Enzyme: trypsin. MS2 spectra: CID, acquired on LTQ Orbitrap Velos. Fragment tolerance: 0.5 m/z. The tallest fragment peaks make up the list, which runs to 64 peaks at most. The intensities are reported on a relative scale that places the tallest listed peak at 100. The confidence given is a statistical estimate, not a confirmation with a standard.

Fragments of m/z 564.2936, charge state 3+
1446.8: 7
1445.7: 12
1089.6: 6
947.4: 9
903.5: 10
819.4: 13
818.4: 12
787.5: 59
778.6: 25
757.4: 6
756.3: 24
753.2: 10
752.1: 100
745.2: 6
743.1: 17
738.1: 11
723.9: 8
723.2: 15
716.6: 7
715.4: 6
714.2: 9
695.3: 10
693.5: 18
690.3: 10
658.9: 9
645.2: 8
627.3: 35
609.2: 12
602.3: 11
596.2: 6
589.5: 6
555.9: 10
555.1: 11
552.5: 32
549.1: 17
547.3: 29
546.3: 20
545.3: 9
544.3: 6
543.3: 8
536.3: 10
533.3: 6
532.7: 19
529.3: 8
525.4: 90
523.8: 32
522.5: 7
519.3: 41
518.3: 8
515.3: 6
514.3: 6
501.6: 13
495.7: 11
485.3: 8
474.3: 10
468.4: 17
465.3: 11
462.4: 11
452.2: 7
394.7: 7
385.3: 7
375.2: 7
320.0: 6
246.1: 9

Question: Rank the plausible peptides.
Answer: STPVELEFWQVEKV [almost certain]

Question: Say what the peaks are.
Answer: 246.1 y2+ | 375.2 y3+ | 385.3 b4+ | 394.7 y6++ | 452.2 b8++ | 468.4 y7++ | 474.3 y4+ | 514.3 b5+ | 523.8 y8-H2O++ | 532.7 y8++ | 536.3 b9-H2O++ | 545.3 b9++ | 589.5 y9++ | 602.3 y5+ | 609.2 b10++ or b6-H2O+ | 627.3 b6+ | 658.9 b11++ | 723.2 b12++ | 743.1 y12-H2O++ | 752.1 y12++ | 756.3 b7+ | 757.4 b7+ isotope | 778.6 b13-H2O++ | 787.5 b13++ | 903.5 b8+ | 1089.6 b9+ | 1445.7 b12+ | 1446.8 b12+ isotope

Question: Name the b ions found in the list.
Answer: b4, b5, b6, b7, b8, b9, b11, b12 and b13.